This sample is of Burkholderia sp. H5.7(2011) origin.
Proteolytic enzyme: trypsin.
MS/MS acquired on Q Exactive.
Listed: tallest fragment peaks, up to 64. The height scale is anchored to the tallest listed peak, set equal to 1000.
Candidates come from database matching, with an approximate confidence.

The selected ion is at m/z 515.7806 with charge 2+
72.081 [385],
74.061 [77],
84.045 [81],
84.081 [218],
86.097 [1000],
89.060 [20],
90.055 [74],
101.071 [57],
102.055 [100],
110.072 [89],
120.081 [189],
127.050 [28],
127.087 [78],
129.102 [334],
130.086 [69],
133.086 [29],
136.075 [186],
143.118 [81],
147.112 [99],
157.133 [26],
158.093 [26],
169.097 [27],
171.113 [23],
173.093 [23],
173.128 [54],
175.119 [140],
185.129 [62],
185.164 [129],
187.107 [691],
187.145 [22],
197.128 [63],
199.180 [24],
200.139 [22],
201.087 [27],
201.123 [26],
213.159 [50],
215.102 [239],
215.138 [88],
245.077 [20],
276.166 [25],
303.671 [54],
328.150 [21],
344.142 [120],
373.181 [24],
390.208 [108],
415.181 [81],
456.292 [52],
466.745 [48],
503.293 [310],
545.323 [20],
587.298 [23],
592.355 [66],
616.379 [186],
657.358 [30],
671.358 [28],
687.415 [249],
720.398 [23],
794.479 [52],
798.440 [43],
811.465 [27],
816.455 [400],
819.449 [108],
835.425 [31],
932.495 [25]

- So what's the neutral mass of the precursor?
  1029.547 Da, obtained as 2 × (m/z − 1.00728).

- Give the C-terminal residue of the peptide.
  Arginine, written R.

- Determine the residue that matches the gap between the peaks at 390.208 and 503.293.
  Observed difference: 113.085. Matching residue: leucine or isoleucine (L/I). Residue mass: 113.084.

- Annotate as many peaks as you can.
  175.119 (y1); 276.166 (y2); 390.208 (y3); 503.293 (y4); 616.379 (y5); 687.415 (y6); 816.455 (y7); 215.102 (b2); 344.142 (b3); 415.181 (b4); 158.093 (y1-NH3); 373.181 (y3-NH3); 798.440 (y7-H2O); 187.107 (a2); 157.133 (int(AI-CO)); 173.093 (int(EA-CO)); 185.129 (int(AI)); 201.087 (int(EA)); 72.081 (imm(V)); 74.061 (imm(T)); 84.045 (imm(E-H2O)); 86.097 (imm(L/I)); 102.055 (imm(E))

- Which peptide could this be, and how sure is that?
  DVEAILNTR (prob. 99%)

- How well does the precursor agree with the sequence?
  The m/z should be 515.7800 in theory, so the error is +1.1 ppm.

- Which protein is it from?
  25-like lysozyme family protein (DM43_6209, A0AA88Z8A1, Burkholderia cepacia), residues 40 to 48; number of other genes with the same peptide: 4.